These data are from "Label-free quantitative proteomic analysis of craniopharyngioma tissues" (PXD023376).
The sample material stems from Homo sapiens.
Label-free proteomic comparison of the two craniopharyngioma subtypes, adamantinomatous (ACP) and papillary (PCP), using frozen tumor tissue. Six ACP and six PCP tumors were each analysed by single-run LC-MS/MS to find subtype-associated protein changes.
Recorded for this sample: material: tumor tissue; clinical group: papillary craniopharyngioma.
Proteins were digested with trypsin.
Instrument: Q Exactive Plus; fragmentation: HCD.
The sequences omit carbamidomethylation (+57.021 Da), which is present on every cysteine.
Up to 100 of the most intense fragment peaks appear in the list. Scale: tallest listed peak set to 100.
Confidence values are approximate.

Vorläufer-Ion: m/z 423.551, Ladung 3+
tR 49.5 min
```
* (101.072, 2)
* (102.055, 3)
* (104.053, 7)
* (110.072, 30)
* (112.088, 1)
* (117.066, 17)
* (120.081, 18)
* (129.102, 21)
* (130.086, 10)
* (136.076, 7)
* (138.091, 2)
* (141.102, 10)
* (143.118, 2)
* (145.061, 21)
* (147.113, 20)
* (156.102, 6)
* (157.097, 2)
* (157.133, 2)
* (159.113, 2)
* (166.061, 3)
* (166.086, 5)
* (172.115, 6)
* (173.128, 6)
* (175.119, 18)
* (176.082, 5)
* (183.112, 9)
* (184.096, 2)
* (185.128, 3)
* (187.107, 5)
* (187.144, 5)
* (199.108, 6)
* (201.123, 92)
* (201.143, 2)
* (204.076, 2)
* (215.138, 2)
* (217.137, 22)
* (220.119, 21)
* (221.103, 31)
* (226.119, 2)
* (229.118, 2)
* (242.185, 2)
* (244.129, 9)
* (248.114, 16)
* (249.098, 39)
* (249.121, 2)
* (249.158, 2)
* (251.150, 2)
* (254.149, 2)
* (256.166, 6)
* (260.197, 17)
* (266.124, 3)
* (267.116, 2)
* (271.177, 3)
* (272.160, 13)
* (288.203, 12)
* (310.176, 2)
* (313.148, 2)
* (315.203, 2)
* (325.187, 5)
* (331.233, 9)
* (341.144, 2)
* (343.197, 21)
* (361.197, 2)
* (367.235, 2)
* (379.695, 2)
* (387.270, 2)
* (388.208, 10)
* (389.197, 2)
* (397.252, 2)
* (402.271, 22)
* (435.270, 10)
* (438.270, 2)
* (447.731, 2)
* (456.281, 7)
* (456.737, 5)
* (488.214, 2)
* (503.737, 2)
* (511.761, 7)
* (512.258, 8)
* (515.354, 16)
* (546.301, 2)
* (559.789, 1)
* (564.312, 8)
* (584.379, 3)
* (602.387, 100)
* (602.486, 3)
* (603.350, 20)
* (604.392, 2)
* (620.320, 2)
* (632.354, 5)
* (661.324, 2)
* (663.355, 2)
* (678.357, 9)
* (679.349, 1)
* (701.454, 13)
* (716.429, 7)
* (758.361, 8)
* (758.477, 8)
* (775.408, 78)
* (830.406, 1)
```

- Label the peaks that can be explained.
  175.119 y1 +R; 288.203 y2 +I; 435.270 y3 +F; 564.312 y4 +E; 678.357 y5 +N; 775.408 y6 +P; 388.208 y6++; 456.737 y7++ +H; 229.118 b2 +DL; 271.177 y2-NH3; 546.301 y4-H2O; 661.324 y5-NH3; 379.695 y6-NH3++; 447.731 y7-H2O++; 511.761 y8-H2O++; 512.258 y8-NH3++; 201.123 a2; 341.144 int(PNE); 488.214 int(PNEF); 101.072 Q immonium; 102.055 E immonium; 110.072 H immonium; 112.088 R-NH3 immonium; 120.081 F immonium

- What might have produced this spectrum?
  DLQHPNEFIR - high

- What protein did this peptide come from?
  Coatomer subunit beta (COPB1, P53618), residues 108 to 117.